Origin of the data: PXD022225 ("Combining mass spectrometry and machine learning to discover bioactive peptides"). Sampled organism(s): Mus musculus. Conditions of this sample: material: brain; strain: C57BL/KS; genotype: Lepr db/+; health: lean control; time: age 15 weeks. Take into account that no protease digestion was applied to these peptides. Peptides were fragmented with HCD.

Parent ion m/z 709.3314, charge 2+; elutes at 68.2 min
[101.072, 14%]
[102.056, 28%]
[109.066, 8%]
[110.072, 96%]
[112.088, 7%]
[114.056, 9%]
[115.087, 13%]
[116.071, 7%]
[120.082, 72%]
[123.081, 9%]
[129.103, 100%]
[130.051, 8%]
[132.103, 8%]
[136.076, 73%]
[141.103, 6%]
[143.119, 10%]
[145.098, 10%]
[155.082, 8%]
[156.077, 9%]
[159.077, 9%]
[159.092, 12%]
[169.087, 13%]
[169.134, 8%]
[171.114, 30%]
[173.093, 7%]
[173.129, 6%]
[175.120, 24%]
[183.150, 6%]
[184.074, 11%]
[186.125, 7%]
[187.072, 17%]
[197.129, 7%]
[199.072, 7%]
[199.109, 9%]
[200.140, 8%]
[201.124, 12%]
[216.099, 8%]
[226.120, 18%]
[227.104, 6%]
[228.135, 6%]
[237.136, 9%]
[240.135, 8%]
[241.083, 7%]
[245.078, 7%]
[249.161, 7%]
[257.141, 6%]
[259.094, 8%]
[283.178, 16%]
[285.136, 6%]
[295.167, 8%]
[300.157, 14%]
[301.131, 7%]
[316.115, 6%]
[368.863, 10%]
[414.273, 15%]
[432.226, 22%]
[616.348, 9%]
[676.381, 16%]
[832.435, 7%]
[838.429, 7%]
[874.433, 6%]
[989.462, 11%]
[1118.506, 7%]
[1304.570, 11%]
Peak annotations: 110.07 (imm(H)) | 136.08 (imm(Y)) | 171.11 (b2) | 102.06 (imm(E)) | 432.23 (y3) | 300.16 (b3) | 1304.57 (y11) | 989.46 (y8) | 143.12 (a2) | 616.35 (y5) | 295.17 (y2) | 132.10 (y1) | 1118.51 (y9) | 874.43 (y7) | 316.12 (internal GEE)
Call: LGEEDEEALHYL [very high]
Mods: none
Molecular formula: C62H92N14O24
Theoretical neutral mass: 1416.6409 Da
Error: +5.2 ppm
Intensity explained: 36%
Bond coverage: 9 of 11
Observed mass: 1416.648 Da